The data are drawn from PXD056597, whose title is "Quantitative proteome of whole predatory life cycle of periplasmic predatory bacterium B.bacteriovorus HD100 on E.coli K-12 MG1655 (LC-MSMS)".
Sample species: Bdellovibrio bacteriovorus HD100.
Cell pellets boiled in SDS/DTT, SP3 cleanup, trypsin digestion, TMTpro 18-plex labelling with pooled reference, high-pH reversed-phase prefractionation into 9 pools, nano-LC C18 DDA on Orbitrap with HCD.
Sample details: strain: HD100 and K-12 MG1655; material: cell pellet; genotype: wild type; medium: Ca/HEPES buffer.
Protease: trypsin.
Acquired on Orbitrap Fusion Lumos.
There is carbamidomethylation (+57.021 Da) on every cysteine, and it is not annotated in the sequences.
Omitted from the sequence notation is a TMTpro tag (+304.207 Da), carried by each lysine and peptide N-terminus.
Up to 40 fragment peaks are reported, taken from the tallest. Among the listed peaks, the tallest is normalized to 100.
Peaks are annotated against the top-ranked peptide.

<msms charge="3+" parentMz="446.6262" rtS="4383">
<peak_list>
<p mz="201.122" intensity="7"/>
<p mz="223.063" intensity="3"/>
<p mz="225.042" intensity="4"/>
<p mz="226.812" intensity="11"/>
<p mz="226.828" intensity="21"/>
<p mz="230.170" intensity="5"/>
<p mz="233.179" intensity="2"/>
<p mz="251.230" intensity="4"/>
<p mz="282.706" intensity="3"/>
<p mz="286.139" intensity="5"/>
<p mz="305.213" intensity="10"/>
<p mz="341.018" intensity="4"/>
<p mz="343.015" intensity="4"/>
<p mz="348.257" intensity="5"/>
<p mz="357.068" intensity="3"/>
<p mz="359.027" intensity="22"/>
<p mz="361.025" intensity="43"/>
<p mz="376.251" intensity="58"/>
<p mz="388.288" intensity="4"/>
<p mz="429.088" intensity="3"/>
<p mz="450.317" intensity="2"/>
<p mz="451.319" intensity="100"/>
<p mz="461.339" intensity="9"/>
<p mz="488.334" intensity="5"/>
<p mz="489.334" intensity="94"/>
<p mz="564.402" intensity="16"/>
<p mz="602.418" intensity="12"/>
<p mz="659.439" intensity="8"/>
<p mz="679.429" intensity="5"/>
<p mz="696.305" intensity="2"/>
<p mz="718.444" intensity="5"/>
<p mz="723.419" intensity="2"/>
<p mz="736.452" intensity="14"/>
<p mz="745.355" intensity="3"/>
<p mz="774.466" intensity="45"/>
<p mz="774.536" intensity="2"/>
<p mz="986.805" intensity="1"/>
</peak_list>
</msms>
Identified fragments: 451.319 is y1+ +K, 564.402 is y2+ +I, 282.706 is y2++, 679.429 is y3+ +D, 736.452 is y4+ +G, 376.251 is b1+ +A, 489.334 is b2+ +I, 602.418 is b3+ +I, 659.439 is b4+ +G, 774.466 is b5+ +D, 718.444 is y4-H2O+, 348.257 is a1+, 461.339 is a2+, 286.139 is internal-IGD, 305.213 is cleaved tag
Sequence: AIIGDIK
Conf.: 65%
Not ruled out: AILGDLK (confidence 35%)
Precursor neutral mass: 1336.857 Da